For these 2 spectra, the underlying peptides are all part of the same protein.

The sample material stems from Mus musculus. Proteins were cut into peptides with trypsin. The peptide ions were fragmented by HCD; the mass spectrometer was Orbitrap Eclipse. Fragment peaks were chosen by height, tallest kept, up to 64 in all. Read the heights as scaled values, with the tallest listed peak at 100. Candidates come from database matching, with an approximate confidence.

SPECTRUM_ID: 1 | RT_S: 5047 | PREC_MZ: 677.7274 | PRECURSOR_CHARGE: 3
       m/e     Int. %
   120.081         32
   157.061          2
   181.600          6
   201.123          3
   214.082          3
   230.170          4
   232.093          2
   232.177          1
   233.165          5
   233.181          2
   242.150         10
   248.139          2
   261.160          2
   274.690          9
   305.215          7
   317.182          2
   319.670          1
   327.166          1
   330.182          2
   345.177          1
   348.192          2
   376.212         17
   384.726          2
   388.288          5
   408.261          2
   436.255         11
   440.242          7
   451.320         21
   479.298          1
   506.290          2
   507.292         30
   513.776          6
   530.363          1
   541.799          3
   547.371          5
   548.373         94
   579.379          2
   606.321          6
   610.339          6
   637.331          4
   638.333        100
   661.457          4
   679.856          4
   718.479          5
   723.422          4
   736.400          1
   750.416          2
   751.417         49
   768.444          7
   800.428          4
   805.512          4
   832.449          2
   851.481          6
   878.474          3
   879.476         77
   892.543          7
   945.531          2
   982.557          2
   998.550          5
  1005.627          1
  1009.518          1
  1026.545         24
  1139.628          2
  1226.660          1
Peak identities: 451.320 y1 +K(tmtpro), 548.373 y2 +P, 274.690 y2^2, 661.457 y3 +L, 718.479 y4 +G, 805.512 y5 +S, 892.543 y6 +S, 1005.627 y7 +I, 436.255 b1 +(tmtpro)-M, 507.292 b2 +A, 638.333 b3 +M, 751.417 b4 +L, 879.476 b5 +Q, 1026.545 b6 +F, 1139.628 b7 +I, 1226.660 b8 +S, 530.363 y2-18, 1009.518 b6-17, 408.261 a1, 479.298 a2, 610.339 a3, 723.422 a4, 851.481 a5, 998.550 a6, 201.123 internal-IS, 214.082 internal-SSG-18, 232.093 internal-SSG, 233.165 internal-FI-28, 242.150 internal-LQ, 261.160 internal-FI, 330.182 internal-FIS-18, 345.177 internal-ISSG, 348.192 internal-FIS, 120.081 imm(F), 305.215 cleaved tag
Call: (tmtpro)-MAMLQFISSGLPK(tmtpro) [very strong]

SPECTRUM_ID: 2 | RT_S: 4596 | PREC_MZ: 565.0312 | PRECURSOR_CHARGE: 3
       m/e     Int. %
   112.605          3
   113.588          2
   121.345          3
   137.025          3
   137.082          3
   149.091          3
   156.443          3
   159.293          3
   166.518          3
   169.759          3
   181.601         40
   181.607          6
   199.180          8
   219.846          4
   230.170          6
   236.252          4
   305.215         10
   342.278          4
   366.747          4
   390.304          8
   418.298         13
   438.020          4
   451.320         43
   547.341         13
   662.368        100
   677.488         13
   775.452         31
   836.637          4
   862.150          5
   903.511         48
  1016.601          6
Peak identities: 451.320 y1 +K(tmtpro), 677.488 y3 +LI, 418.298 b1 +(tmtpro)-L, 547.341 b2 +E, 662.368 b3 +D, 775.452 b4 +L, 903.511 b5 +Q, 1016.601 b6 +I, 390.304 a1, 305.215 cleaved tag
Call: (tmtpro)-LEDLQILIK(tmtpro) [very strong]

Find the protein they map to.
Aconitate hydratase, mitochondrial (Aco2, Q99KI0).

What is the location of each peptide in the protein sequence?
MAMLQFISSGLPK (105-117), LEDLQILIK (579-587).

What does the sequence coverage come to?
Residues covered: 22; residues in the protein: 780; coverage: 3%.